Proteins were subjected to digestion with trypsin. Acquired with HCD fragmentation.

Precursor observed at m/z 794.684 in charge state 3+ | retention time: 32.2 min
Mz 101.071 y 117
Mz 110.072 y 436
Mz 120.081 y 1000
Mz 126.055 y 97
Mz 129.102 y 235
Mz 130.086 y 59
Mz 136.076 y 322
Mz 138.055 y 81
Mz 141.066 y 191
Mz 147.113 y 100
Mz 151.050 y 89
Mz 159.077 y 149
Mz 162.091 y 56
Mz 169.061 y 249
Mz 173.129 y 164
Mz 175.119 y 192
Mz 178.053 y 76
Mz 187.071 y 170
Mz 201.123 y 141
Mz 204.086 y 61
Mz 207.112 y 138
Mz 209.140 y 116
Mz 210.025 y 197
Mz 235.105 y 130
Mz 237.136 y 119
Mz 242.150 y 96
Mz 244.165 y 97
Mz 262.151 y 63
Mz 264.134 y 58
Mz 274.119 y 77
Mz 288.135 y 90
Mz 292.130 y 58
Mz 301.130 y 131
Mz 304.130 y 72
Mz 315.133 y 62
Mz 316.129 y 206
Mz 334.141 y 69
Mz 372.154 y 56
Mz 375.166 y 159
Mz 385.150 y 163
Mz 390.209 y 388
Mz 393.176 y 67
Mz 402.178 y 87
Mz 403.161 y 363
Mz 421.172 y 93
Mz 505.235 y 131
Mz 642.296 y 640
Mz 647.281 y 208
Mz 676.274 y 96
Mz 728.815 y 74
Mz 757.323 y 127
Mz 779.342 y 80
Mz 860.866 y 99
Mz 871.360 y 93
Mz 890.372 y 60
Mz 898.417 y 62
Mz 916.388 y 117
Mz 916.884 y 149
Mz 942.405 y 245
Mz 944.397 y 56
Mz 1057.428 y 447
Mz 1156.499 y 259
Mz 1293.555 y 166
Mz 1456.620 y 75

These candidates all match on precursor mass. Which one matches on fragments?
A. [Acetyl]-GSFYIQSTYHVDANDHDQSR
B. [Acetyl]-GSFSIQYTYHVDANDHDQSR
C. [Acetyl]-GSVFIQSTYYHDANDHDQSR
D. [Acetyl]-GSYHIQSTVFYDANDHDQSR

[Acetyl]-GSFSIQYTYHVDANDHDQSR, candidate B. Tally of matched b and y ions: 17 for A, 19 for B, 10 for C and 10 for D.

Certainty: 0.99
Assignments:
- 101.07: imm. Q
- 110.07: imm. H
- 120.08: imm. F
- 136.08: imm. Y
- 159.08: a2
- 169.06: b2-H2O
- 173.13: int SI-CO
- 175.12: y1
- 187.07: b2
- 201.12: int SI
- 207.11: int SF-CO
- 209.14: int HV-CO
- 235.11: int SF
- 237.14: int HV
- 242.15: int IQ
- 262.15: y2
- 264.13: int QY-CO
- 292.13: int QY
- 301.13: int YH
- 316.13: b3-H2O
- 334.14: b3
- 390.21: y3
- 393.18: a4
- 402.18: int TYH
- 403.16: b4-H2O
- 421.17: b4
- 505.24: y4
- 642.30: y5
- 647.28: y11++
- 728.82: y12++
- 757.32: y6
- 779.34: y13++
- 860.87: y14++
- 871.36: y7
- 916.39: y15-NH3++
- 916.88: y15-NH3++ 13C
- 942.41: y8
- 1057.43: y9
- 1156.50: y10
- 1293.56: y11
- 1456.62: y12